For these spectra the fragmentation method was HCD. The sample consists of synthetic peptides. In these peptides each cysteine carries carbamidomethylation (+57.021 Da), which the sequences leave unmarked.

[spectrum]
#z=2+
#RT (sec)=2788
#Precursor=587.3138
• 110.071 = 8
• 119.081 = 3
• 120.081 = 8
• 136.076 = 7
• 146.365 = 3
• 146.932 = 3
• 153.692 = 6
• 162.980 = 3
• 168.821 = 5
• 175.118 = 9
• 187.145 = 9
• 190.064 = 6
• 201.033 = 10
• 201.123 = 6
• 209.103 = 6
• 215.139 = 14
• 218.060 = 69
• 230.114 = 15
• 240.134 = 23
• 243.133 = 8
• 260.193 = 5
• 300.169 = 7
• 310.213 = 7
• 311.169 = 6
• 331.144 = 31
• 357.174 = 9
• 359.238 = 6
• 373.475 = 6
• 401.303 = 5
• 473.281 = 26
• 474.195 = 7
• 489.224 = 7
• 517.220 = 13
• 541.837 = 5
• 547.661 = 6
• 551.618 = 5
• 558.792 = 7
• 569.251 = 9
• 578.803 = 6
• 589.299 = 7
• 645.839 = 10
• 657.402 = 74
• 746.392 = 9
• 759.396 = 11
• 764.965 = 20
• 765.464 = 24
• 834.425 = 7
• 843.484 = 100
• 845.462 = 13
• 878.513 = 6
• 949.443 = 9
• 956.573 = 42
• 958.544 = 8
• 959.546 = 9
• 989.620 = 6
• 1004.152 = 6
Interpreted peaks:
- y7, 843.484
- y6, 657.402
- b2, 218.060
- y8, 956.573
- b3, 331.144
- y4, 473.281
- b4, 517.220
- y1, 175.118
- y9 2+, 558.792
- int. LW, 300.169
- a4, 489.224
- p-NH3 2+, 578.803
- y3, 359.238
- a2, 190.064
Sequences that fit:
1. GCLWALNLAR, confident
PTMs: only the fixed ones
Formula: C52H84N16O13S
Calculated mass: 1172.6124 Da
Precursor mass error: +0.5 ppm
Matched intensity: 53%
Order not shown by the fragments: A5-L6, L8-A9